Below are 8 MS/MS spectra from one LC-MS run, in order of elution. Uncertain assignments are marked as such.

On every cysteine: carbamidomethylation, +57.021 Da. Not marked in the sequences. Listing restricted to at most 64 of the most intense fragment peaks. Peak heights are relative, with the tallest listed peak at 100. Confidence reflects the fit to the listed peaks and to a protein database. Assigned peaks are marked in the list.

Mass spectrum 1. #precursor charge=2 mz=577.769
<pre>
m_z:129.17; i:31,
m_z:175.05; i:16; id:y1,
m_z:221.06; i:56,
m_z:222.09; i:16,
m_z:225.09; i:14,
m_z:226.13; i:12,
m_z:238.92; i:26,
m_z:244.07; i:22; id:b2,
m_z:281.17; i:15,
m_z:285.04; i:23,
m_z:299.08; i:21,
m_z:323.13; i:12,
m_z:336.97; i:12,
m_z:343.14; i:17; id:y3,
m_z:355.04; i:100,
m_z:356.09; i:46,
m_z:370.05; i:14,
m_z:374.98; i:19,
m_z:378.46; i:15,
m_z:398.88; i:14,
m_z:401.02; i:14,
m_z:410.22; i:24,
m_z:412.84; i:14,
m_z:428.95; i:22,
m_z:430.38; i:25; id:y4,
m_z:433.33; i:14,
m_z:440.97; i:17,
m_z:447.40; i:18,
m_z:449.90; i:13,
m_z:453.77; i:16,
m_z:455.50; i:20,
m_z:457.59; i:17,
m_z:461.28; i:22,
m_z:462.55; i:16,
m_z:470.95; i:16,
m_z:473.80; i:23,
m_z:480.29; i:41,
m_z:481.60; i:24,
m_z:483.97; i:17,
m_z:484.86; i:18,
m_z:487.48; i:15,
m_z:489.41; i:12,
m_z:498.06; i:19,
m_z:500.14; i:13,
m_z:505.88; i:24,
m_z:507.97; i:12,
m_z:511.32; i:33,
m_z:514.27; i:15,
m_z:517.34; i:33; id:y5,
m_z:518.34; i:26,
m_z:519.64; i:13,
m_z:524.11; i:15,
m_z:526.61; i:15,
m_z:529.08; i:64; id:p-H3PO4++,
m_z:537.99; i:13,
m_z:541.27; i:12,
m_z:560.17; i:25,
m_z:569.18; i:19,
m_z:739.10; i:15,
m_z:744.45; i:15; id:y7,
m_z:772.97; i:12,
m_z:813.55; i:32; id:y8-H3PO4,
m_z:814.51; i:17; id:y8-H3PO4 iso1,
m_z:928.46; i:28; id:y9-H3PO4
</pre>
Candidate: KDS[Phospho]NLSSPAR (prob. 0.55); or KDSNLS[Phospho]SPAR (prob. 0.25); or KDSNLSS[Phospho]PAR (prob. 0.20)
The doubt is over which residue is modified.
Source protein: SAGA complex/transcription factor TFIID complex subunit TAF5 (TAF5, P38129)

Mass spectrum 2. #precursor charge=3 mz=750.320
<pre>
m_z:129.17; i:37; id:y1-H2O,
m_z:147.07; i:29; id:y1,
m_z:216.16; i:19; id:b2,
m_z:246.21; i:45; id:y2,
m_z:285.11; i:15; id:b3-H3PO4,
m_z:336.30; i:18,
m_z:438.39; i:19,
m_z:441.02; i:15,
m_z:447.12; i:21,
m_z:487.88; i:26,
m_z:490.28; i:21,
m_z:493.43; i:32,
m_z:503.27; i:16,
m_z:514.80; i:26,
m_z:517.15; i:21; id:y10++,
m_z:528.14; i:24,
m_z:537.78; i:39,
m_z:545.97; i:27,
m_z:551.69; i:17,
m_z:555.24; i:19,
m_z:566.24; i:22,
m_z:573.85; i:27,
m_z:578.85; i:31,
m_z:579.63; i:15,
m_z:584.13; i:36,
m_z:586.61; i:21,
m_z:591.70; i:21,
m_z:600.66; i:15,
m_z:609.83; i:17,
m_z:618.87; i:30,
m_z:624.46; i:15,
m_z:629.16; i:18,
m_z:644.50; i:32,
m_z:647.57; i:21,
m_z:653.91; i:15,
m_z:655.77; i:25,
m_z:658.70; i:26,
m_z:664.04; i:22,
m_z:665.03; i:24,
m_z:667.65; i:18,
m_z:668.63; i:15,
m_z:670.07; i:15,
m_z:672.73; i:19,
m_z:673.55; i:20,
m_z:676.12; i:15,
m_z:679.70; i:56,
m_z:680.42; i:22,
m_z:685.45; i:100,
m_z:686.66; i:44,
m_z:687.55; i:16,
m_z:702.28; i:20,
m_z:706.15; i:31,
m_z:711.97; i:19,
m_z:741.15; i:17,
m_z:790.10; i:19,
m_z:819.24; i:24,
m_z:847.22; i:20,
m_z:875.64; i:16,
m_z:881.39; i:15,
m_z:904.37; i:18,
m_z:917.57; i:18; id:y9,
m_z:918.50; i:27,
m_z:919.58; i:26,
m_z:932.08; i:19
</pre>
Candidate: KSS[Phospho]IS[Phospho]NTSDHDGANRASDVK (prob. 0.25); or KSS[Phospho]ISNTS[Phospho]DHDGANRASDVK (prob. 0.15); or KSS[Phospho]ISNT[Phospho]SDHDGANRASDVK (prob. 0.15); or KSSISNT[Phospho]S[Phospho]DHDGANRASDVK (prob. 0.10)
The doubt is over which residue is modified.

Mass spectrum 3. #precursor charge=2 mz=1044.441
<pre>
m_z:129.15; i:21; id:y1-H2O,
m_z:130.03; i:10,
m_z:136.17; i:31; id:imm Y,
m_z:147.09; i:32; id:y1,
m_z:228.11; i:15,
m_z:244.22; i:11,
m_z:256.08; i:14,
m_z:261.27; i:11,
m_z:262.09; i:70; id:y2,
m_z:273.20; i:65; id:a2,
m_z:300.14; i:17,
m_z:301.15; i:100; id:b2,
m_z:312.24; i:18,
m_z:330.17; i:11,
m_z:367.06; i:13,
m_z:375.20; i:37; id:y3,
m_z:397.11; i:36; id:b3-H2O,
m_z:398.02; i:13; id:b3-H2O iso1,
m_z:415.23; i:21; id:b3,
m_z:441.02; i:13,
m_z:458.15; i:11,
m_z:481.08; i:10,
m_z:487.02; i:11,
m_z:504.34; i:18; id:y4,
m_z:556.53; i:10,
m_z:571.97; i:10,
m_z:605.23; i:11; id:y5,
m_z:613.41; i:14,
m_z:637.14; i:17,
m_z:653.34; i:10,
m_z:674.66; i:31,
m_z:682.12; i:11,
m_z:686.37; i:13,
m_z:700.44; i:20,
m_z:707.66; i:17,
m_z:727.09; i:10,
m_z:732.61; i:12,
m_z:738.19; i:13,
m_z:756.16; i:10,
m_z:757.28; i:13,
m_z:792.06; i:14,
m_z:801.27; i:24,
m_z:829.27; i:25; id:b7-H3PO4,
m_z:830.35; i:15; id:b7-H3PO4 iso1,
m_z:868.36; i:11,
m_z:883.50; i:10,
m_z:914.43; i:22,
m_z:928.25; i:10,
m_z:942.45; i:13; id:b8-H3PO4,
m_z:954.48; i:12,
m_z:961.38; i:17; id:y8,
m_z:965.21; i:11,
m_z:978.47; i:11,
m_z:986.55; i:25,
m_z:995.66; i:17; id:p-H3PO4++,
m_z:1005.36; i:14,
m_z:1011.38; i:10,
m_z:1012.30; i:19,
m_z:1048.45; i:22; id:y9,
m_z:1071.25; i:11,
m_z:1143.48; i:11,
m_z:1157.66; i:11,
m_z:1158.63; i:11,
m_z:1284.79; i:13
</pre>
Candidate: HYNESS[Phospho]ELSQNNTEIDK (prob. 0.60); or HYNES[Phospho]SELSQNNTEIDK (prob. 0.30); or HYNESSELS[Phospho]QNNTEIDK (prob. 0.10)
The doubt is over which residue is modified.
Source protein: Kelch repeat-containing protein 1 (KEL1, P38853)

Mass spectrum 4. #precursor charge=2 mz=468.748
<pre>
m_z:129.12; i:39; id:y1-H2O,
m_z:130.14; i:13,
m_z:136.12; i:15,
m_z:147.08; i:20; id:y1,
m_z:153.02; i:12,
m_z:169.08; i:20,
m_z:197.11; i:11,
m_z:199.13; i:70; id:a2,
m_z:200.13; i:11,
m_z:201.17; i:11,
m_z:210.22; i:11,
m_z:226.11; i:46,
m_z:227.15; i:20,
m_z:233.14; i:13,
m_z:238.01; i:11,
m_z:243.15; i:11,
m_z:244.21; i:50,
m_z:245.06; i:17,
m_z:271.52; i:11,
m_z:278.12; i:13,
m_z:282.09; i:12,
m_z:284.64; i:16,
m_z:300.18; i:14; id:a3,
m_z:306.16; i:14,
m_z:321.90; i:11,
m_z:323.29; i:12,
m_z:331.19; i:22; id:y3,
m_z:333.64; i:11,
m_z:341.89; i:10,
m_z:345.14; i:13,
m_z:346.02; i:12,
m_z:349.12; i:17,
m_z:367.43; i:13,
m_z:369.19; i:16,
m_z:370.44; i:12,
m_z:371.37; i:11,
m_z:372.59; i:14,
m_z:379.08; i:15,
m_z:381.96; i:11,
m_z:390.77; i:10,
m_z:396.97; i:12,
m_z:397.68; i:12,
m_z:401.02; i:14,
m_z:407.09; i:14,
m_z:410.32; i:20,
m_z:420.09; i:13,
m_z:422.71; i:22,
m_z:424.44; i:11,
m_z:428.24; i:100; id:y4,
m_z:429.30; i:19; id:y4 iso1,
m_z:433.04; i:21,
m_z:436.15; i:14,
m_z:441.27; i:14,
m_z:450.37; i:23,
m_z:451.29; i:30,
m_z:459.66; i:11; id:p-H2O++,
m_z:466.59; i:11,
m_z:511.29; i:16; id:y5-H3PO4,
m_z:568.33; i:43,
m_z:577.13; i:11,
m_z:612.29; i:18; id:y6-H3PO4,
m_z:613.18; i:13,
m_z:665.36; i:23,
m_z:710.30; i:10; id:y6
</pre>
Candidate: LLTT[Phospho]PPSK (prob. 0.70); or LLT[Phospho]TPPSK (prob. 0.25)
The doubt is over which residue is modified.
Source protein: Anaphase-promoting complex subunit CDC27 (CDC27, P38042)

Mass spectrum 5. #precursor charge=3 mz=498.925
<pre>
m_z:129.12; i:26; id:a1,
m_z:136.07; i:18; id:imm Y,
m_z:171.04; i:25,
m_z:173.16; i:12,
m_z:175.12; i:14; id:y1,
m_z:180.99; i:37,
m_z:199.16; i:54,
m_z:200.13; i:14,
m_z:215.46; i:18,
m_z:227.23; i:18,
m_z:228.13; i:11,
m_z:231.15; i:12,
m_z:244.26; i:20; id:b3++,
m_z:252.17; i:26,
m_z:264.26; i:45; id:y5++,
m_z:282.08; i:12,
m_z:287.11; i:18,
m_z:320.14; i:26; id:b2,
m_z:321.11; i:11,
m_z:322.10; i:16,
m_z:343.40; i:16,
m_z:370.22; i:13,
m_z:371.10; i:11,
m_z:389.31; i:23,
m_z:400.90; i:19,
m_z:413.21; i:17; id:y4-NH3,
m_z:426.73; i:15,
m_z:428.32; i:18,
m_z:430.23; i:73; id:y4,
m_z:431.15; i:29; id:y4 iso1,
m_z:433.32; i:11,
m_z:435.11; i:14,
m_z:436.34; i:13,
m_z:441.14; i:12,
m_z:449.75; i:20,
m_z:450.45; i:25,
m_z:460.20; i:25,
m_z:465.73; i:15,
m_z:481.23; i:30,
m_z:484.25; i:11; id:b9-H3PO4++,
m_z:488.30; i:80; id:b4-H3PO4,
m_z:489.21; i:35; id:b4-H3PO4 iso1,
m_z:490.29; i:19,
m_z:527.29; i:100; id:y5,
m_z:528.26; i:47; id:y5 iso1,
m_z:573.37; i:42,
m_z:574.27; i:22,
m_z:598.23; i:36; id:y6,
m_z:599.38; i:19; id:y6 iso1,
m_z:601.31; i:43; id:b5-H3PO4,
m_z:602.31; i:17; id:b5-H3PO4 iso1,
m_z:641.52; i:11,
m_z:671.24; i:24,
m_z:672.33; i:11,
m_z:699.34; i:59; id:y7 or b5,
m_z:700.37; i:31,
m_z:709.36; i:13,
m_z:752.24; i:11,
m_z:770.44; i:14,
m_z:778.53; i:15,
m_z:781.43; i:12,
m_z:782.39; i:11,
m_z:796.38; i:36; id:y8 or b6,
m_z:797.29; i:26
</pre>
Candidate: RYS[Phospho]VIPTAPPSAR (prob. 0.99)
Matched intensity: 48%
Cleavages seen: 6 of 12
Source protein: 6-phosphofructo-2-kinase 1 (PFK26, P40433)
Order not fixed by the main ion series: R1-Y2, V4-T7, P10-A12

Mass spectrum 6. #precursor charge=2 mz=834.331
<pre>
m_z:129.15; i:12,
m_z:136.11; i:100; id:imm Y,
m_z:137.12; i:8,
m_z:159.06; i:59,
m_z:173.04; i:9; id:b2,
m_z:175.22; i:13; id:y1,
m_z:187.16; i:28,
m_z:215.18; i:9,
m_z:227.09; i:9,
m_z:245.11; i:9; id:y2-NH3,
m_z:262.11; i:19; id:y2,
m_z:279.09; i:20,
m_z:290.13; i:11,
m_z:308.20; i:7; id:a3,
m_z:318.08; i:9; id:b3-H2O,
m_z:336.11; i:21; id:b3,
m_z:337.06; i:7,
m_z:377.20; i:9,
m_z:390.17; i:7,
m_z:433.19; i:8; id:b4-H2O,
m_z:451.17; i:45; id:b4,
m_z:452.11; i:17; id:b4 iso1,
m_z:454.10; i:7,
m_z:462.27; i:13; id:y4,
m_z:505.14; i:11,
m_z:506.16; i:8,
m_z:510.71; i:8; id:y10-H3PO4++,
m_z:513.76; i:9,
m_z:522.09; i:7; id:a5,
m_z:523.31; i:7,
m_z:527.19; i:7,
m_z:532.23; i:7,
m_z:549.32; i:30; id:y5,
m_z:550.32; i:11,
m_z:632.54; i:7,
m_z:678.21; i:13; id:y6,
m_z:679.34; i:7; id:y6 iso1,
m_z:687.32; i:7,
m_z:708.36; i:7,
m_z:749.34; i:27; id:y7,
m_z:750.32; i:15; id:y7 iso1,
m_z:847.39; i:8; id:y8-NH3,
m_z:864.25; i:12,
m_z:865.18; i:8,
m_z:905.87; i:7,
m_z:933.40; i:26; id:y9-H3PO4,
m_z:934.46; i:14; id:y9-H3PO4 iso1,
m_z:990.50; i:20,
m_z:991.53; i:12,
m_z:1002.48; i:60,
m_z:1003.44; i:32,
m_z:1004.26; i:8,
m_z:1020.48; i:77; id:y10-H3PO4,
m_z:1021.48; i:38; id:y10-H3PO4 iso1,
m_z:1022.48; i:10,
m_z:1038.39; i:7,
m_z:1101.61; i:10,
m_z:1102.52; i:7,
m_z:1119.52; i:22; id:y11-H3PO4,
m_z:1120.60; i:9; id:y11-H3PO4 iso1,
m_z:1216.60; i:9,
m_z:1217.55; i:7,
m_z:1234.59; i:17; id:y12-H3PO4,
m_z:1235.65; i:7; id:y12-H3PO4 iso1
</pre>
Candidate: DGYDVSS[Phospho]DAESSISR (prob. 0.80); or DGYDVS[Phospho]SDAESSISR (prob. 0.20)
The doubt is over which residue is modified.
Source protein: Glycerol-3-phosphate O-acyltransferase 2 (GPT2, P36148)

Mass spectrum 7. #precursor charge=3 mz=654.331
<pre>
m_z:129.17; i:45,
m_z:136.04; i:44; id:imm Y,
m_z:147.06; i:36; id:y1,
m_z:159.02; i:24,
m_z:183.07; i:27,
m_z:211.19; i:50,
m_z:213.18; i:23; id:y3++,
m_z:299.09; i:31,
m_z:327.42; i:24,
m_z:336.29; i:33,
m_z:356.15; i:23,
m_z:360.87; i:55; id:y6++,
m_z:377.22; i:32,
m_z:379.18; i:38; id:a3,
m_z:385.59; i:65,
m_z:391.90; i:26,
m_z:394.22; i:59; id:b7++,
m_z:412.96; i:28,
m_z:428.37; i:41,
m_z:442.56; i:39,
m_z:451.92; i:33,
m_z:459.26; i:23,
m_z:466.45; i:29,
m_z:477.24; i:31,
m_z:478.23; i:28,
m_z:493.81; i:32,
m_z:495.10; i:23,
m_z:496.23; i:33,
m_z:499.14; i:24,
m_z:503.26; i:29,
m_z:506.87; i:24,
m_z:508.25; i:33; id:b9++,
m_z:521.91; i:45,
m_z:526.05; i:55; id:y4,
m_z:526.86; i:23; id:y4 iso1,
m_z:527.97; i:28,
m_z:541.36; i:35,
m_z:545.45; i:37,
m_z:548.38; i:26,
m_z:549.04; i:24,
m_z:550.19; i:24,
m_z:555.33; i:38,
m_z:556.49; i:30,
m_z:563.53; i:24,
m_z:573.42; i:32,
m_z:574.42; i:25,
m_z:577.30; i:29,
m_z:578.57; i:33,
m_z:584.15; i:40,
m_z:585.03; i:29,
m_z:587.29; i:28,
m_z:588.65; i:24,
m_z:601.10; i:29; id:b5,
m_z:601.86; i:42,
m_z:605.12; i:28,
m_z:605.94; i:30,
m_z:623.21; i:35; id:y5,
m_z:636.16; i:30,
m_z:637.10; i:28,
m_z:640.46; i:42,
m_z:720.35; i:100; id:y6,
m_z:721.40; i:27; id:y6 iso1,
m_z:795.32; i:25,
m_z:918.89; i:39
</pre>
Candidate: KYDGHVSMPLLPPTT[Phospho]PK (prob. 0.95)
Matched intensity: 26%
Cleavages seen: 8 of 16
Source protein: G1-specific transcriptional repressor WHI5 (WHI5, Q12416)
Order not fixed by the main ion series: K1-H5, V6-S7, M8-P9, T15-P16

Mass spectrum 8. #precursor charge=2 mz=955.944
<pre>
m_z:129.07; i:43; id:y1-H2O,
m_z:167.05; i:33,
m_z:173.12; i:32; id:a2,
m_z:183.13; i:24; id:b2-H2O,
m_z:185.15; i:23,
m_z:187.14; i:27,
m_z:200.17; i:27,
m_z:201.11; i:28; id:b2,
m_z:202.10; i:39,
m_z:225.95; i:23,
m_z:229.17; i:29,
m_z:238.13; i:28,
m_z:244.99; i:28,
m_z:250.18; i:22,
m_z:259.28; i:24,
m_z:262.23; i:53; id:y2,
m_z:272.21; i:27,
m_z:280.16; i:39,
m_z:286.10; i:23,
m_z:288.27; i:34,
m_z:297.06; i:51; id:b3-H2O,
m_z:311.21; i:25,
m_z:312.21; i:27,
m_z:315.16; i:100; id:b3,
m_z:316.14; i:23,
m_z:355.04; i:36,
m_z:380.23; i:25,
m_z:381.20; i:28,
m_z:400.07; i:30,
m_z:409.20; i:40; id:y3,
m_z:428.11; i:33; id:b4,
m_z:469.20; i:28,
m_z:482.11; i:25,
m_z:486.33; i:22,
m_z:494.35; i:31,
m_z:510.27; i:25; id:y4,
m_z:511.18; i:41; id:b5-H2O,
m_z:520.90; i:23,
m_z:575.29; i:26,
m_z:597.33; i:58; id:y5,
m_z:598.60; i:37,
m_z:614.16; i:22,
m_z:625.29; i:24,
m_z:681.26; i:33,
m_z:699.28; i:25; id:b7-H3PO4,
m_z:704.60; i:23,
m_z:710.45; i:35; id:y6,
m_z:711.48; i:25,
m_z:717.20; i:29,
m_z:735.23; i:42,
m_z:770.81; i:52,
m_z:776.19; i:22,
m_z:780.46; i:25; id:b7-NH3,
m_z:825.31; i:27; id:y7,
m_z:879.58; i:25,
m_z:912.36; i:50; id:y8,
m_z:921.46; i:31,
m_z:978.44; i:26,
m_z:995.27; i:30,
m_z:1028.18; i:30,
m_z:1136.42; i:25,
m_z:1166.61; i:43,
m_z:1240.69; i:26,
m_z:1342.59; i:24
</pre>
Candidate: LSNITTS[Phospho]TTSDISTFDK (prob. 0.30); or LSNITT[Phospho]STTSDISTFDK (prob. 0.20); or LSNIT[Phospho]TSTTSDISTFDK (prob. 0.20); or LSNITTSTT[Phospho]SDISTFDK (prob. 0.10)
The doubt is over which residue is modified.
Source protein: Uncharacterized membrane protein TOS7 (TOS7, Q08157)

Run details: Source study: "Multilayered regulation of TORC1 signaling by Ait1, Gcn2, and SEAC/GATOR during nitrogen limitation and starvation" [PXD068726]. Organism of origin: Saccharomyces cerevisiae. Proteins were subjected to digestion with trypsin. MS used: Orbitrap Fusion Lumos. Fragment masses are of low resolution, good to about 0.5 m/z.